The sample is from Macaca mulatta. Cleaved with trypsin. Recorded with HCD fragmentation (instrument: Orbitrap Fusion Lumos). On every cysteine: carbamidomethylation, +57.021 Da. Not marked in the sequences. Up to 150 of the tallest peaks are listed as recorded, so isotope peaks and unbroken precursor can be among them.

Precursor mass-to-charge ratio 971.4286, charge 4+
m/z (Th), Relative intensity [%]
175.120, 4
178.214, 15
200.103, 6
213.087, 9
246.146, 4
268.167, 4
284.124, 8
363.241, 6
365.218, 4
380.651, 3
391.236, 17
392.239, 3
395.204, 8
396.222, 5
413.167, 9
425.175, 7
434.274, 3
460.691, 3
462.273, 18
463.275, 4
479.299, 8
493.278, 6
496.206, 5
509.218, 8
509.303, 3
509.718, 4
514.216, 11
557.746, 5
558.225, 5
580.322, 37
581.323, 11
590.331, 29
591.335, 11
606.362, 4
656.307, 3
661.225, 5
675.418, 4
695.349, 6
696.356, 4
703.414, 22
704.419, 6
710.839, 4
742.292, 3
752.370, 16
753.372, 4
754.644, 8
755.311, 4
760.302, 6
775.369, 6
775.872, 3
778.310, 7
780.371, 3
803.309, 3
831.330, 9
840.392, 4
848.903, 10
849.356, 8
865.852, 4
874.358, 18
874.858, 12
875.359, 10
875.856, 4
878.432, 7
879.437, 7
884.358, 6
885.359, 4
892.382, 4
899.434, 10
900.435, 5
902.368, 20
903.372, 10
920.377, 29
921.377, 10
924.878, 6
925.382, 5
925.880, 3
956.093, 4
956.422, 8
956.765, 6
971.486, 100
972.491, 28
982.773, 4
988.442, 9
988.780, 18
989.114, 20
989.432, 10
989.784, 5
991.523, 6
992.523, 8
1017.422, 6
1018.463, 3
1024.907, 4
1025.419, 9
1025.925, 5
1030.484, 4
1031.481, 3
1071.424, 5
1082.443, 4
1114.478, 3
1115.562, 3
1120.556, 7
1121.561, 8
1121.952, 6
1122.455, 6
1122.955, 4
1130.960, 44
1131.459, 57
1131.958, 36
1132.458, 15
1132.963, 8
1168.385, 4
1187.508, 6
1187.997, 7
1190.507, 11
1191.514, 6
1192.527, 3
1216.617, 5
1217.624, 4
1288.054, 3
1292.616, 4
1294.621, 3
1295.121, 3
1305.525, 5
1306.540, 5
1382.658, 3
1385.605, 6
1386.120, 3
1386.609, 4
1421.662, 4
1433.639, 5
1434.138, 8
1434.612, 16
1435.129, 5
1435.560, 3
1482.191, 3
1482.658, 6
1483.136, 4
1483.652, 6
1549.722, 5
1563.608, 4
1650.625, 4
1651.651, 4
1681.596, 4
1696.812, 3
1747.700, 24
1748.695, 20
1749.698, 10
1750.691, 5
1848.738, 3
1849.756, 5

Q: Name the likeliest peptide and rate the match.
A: CSGTEGSVAAPPPVAQLPDAETPSEEDCMFGN(+0.98)GKGYR [99%]

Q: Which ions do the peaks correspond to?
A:
- y(1), 175.12
- y(3), 395.20
- y(5), 580.32
- y(6), 695.35
- y(7), 752.37
- y(8), 899.43
- y(9), 1030.48
- y(10), 1190.51
- y(11), 1305.53
- y(13), 1563.61
- y(14), 1650.63
- y(15), 1747.70
- y(15)++, 874.36
- y(16), 1848.74
- y(16)++, 924.88
- y(18)++, 1024.91
- y(19)++, 1082.44
- y(20)++, 1130.96
- y(21)++, 1187.51
- y(26)++, 1433.64
- y(26)+++, 956.09
- y(27)++, 1482.19
- y(27)+++, 988.44
- b(8), 778.31
- b(9), 849.36
- b(10), 920.38
- b(11), 1017.42
- b(12), 1114.48
- y(15)-NH3++, 865.85
- y(20)-H2O++, 1121.95
- b(7)-H2O, 661.23
- b(8)-H2O, 760.30
- b(9)-H2O, 831.33
- b(10)-H2O, 902.37
- b(14)-H2O, 1292.62
- a(10), 892.38
- a(11), 989.43
- int(AQ), 200.10
- int(PD), 213.09
- int(PVA), 268.17
- int(PDA), 284.12
- int(PPVA), 365.22
- int(PPPV), 391.24
- int(PVAQ), 396.22
- int(PDAE), 413.17
- int(PPPVA), 462.27
- int(PPVAQ), 493.28
- int(PDAET), 514.22
- int(PPPVAQ), 590.33
- int(PPVAQL), 606.36
- int(PPPV) isotope, 392.24
- int(PPPVA) isotope, 463.28
- y(5) isotope, 581.32
- int(PPPVAQ) isotope, 591.34
- y(6) isotope, 696.36
- y(7) isotope, 753.37
- y(15)++ isotope, 874.86
- y(15)++ 2nd isotope, 875.36
- y(15)++ 3rd isotope, 875.86
- y(8) isotope, 900.44
- b(10)-H2O isotope, 903.37
- b(10) isotope, 921.38
- y(16)++ isotope, 925.38
- y(16)++ 2nd isotope, 925.88
- y(26)+++ isotope, 956.42
- y(27)+++ isotope, 988.78
- y(27)+++ 2nd isotope, 989.11
- y(9) isotope, 1031.48
- y(20)-H2O++ isotope, 1122.46
- y(20)-H2O++ 2nd isotope, 1122.96
- y(20)++ isotope, 1131.46
- y(20)++ 2nd isotope, 1131.96
- y(20)++ 3rd isotope, 1132.46
- y(10) isotope, 1191.51
- y(10) 2nd isotope, 1192.53
- y(26)++ isotope, 1434.14
- y(15) isotope, 1748.70
- y(15) 2nd isotope, 1749.70
- y(15) 3rd isotope, 1750.69
- y(16) isotope, 1849.76

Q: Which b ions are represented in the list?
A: b8, b9, b10, b11 and b12.